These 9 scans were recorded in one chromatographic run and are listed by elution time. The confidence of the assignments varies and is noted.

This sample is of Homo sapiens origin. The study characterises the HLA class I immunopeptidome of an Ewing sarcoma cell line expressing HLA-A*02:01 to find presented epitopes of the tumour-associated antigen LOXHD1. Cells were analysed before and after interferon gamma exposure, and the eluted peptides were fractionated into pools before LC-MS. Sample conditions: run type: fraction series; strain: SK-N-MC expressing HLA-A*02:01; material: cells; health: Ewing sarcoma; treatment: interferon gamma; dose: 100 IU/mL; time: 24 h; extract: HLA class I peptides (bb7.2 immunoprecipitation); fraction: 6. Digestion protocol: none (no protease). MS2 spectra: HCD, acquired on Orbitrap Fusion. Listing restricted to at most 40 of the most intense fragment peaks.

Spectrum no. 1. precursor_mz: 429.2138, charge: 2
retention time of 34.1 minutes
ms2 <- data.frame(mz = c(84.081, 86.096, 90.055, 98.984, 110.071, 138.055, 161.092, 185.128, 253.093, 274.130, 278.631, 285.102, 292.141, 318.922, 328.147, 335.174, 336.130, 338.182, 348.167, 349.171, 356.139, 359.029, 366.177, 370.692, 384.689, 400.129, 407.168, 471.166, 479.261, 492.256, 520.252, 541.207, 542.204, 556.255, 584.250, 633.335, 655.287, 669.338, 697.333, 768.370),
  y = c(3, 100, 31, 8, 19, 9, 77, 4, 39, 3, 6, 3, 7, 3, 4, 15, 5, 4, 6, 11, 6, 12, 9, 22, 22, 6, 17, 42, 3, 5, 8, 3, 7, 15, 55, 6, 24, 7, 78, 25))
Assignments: [(86.096, "immonium L/I"), (90.055, "y1"), (110.071, "immonium H"), (161.092, "y2"), (185.128, "internal-IA"), (253.093, "internal-HD"), (285.102, "internal-M[Oxidation]H"), (292.141, "b3-CH4SO"), (328.147, "a3"), (349.171, "b6²⁺"), (356.139, "b3"), (366.177, "internal-HDI"), (384.689, "b7²⁺"), (400.129, "internal-M[Oxidation]HD"), (407.168, "b4-CH4SO"), (471.166, "b4"), (479.261, "internal-HDII"), (520.252, "b5-CH4SO"), (556.255, "a5"), (584.250, "b5"), (633.335, "b6-CH4SO"), (669.338, "a6"), (697.333, "b6"), (768.370, "b7")]
Proposed sequence: AM[Oxidation]HDIIAA - 85% / something else - 15%

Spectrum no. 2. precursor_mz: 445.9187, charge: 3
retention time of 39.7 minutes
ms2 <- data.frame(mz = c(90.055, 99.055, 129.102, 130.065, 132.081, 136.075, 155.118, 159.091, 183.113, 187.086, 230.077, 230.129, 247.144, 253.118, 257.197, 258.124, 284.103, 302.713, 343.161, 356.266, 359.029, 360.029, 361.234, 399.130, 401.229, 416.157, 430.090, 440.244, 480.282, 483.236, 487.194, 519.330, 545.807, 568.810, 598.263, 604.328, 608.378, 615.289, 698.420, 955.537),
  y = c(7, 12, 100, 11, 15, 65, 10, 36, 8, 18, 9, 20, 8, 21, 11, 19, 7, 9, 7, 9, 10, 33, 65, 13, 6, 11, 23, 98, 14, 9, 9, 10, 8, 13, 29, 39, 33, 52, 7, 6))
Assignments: [(90.055, "y1"), (136.075, "immonium Y"), (159.091, "immonium W"), (183.113, "b2-NH3"), (230.077, "internal-ND"), (230.129, "internal-AW-CO"), (253.118, "y2"), (257.197, "internal-KK"), (258.124, "internal-AW"), (343.161, "internal-NDI"), (356.266, "internal-KKV"), (361.234, "y6²⁺"), (416.157, "internal-WND"), (440.244, "precursor-NH3³⁺"), (480.282, "y4"), (483.236, "b4-NH3"), (487.194, "internal-AWND"), (519.330, "internal-KKVY"), (568.810, "y9²⁺"), (598.263, "b5-NH3"), (604.328, "y10²⁺"), (608.378, "y5"), (615.289, "b5")]
Proposed sequence: KAWNDIKKVYA - 99%

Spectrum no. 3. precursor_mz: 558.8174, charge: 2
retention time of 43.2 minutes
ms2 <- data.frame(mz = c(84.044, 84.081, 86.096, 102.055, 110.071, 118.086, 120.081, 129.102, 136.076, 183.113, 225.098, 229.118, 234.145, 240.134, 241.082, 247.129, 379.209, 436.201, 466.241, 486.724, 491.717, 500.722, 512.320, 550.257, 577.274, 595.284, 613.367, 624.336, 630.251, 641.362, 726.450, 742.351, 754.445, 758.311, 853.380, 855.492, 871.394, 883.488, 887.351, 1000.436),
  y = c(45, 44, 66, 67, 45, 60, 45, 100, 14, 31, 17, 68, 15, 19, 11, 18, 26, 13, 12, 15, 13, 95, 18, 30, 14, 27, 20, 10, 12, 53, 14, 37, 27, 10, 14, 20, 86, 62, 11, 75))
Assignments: [(84.044, "immonium E-H2O"), (84.081, "immonium K-NH3"), (86.096, "immonium L/I"), (102.055, "immonium E"), (234.145, "y2"), (512.320, "b4"), (613.367, "a5"), (624.336, "b5-NH3"), (641.362, "b5"), (726.450, "a6"), (754.445, "b6"), (855.492, "a7"), (883.488, "b7")]
Proposed sequence: RILEEIEKS - 85% / something else - 15%
Likely interfering peptide: IQHSEFEEV (2+, m/z 559.26): y1 118.086, y2 247.129, b3 379.209, b4 466.241, b5 595.284, b6 742.351, b7 871.394, b8 1000.436

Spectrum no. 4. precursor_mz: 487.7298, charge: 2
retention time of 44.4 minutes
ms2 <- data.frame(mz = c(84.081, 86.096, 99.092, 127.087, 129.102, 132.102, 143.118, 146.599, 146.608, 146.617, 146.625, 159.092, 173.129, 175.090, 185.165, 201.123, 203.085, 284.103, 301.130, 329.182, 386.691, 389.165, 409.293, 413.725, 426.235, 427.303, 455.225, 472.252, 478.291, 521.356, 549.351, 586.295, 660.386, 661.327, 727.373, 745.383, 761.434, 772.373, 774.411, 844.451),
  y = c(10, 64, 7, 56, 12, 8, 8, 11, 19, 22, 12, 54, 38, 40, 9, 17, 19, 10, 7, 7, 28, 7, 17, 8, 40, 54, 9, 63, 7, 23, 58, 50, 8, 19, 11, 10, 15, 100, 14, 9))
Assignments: [(159.092, "immonium W"), (175.090, "a2"), (203.085, "b2"), (386.691, "y6²⁺"), (389.165, "b3"), (455.225, "y4-NH3"), (472.252, "y4"), (586.295, "y5"), (772.373, "y6")]
Proposed sequence: AMWNPREA - 90%

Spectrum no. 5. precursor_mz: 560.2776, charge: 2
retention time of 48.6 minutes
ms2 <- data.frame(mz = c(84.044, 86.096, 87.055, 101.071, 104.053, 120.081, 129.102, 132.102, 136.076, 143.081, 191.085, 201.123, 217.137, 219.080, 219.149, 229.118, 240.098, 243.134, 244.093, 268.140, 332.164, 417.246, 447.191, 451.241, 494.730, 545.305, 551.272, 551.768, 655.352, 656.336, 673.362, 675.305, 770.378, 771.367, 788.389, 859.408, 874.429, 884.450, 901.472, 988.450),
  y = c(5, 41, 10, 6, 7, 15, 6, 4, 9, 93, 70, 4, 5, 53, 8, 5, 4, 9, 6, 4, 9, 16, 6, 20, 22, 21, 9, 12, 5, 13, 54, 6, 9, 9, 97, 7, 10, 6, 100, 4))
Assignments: [(84.044, "immonium E-H2O"), (86.096, "immonium L/I"), (101.071, "immonium Q"), (104.053, "immonium M"), (132.102, "y1"), (191.085, "a2"), (201.123, "internal-LD-CO"), (219.080, "b2"), (229.118, "internal-LD"), (243.134, "y2-H2O"), (244.093, "internal-DQ"), (332.164, "b3"), (417.246, "y3"), (447.191, "b4"), (451.241, "y7²⁺"), (494.730, "b8²⁺"), (545.305, "y4"), (551.272, "precursor-H2O²⁺"), (551.768, "precursor-NH3²⁺"), (655.352, "y5-H2O"), (656.336, "y5-NH3"), (673.362, "y5"), (770.378, "y6-H2O"), (771.367, "y6-NH3"), (788.389, "y6"), (859.408, "b7"), (884.450, "y7-NH3"), (901.472, "y7"), (988.450, "b8")]
Proposed sequence: SMLDQQREL - 99%

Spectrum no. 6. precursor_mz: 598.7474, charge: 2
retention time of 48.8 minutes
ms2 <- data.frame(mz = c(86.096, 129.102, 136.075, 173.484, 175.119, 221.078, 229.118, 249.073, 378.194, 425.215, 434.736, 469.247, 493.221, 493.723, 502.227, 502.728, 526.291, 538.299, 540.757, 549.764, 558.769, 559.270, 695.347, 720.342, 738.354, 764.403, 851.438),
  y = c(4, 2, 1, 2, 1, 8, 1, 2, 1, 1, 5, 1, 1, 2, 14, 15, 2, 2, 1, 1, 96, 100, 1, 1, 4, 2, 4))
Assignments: nothing assigned
Proposed sequence: not identified

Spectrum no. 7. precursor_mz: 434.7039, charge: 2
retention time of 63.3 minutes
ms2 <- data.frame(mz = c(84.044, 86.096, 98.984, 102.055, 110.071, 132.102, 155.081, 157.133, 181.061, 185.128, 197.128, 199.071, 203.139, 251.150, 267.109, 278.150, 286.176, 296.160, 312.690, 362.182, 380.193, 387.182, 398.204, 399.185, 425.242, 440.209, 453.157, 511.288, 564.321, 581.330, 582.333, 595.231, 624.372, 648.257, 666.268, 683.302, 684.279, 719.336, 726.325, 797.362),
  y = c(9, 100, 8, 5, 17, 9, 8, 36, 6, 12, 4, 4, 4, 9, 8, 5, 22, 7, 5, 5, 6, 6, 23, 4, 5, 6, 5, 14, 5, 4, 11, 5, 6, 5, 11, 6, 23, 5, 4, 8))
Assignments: nothing assigned
Proposed sequence: unidentified

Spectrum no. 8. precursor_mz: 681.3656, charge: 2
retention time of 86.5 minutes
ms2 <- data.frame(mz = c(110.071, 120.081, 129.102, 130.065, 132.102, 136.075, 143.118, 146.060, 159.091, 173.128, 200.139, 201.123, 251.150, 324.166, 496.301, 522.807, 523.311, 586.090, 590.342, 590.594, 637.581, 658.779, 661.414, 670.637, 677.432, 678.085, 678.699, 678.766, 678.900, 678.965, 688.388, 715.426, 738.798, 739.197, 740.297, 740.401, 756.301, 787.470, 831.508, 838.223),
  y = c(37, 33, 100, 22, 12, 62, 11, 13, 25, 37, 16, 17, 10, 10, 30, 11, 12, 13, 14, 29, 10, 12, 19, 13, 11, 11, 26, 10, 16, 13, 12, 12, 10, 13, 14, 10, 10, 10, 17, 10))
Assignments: nothing assigned
Proposed sequence: not identified

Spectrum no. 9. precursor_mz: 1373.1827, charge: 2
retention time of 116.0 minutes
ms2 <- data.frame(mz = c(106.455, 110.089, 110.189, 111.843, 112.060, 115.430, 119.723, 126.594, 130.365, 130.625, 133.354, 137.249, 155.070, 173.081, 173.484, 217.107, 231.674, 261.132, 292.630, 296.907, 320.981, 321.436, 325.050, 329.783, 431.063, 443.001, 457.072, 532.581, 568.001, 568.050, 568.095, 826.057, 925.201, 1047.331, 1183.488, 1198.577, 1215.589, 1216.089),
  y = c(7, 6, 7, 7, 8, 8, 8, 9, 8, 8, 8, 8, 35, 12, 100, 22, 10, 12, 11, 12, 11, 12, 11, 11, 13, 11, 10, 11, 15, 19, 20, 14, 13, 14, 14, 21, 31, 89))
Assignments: nothing assigned
Proposed sequence: not identified